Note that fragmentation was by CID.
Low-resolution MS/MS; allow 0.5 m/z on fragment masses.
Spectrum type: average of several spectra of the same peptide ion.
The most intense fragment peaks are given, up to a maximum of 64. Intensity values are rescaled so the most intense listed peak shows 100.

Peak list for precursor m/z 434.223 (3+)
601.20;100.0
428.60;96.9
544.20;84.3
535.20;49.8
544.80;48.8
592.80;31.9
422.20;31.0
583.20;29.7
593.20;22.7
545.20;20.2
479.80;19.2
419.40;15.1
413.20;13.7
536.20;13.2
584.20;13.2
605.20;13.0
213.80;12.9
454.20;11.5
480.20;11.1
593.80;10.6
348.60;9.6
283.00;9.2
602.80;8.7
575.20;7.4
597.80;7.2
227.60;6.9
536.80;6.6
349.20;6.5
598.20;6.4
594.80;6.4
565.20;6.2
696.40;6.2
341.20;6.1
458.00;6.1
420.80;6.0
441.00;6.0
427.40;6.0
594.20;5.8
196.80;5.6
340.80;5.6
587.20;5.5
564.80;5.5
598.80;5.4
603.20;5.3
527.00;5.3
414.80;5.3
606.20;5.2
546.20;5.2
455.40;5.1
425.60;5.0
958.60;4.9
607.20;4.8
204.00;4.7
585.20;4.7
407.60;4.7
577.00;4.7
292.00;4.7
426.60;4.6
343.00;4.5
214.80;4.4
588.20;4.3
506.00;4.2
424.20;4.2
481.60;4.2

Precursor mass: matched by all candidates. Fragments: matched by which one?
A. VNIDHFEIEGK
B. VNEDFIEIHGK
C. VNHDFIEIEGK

Answer: B
Match counts for b and y ions: 6 for A, 17 for B and 6 for C.

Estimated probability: 99%
Assigned peaks: 601.20 [y10++], 544.20 [y9++], 535.20 [y9-H2O++], 422.20 [y7++], 583.20 [y5+], 479.80 [y8++], 413.20 [y7-H2O++], 584.20 [y5+ M+1], 605.20 [b5+], 213.80 [b2+], 454.20 [y4+], 348.60 [y6++], 283.00 [y5-H2O++], 696.40 [y6+], 341.20 [y3+], 458.00 [b4+], 606.20 [b5+ M+1], 204.00 [y2+], 343.00 [b3+], 424.20 [b7++]